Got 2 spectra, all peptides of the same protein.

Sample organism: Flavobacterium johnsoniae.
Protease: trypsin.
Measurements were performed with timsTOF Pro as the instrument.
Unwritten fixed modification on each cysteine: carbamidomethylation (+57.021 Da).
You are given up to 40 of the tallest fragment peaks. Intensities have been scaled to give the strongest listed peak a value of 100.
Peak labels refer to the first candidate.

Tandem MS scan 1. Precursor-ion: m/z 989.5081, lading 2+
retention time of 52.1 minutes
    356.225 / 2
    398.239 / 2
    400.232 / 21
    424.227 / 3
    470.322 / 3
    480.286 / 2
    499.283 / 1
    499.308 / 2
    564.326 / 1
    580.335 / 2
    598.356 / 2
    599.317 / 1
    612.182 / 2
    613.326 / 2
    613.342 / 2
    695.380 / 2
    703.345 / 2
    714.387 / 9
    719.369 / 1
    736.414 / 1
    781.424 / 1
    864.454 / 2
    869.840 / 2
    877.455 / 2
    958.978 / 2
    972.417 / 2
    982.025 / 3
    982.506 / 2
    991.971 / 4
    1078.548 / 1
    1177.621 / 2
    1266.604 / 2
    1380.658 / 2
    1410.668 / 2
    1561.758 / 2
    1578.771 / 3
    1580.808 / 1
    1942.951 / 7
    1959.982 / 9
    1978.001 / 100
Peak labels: y3 +PQR 400.232, y4 +V 499.308, y5 +N 613.342, y6 +T 714.387, y7 +Y 877.455, y9 +SN 1078.548, y11 +ST 1266.604, y12 +N 1380.658, b4 398.239, b6 +VT 598.356, b15 1578.771, b5-NH3 480.286, b6-H2O 580.335, b7-NH3 695.380, b8-H2O 781.424, b15-NH3 1561.758, p 1978.001
Sequence: IGLNVTNSTSNYTNVPQR (99%)

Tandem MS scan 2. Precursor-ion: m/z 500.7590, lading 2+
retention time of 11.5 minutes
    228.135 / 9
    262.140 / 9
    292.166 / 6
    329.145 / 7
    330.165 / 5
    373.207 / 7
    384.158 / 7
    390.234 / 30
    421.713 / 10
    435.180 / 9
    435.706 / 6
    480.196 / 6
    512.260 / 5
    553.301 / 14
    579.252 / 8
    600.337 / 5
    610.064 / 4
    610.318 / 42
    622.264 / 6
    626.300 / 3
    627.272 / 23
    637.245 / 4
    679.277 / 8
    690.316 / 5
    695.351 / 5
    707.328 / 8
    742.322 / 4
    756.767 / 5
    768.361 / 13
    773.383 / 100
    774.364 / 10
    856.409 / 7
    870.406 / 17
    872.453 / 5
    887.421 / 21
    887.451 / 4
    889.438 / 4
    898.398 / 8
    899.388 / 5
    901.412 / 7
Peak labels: y2 +DK 262.140, y3 +K 390.234, y4 +Y 553.301, y5 +G 610.318, y6 +Y 773.383, y7 +N 887.421, b2 +LN 228.135, y3-NH3 373.207, y7-NH3 870.406, y7-NH3++ 435.706, int YK 292.166, int YGY 384.158
Sequence: LNYGYKDK (99%)

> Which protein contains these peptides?
SusC-like TonB-dependent receptor (Fjoh_3127, A5FF77).

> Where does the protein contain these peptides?
IGLNVTNSTSNYTNVPQR (348-365), LNYGYKDK (576-583).

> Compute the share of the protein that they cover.
The covered part amounts to 26 of 1003 residues (3%).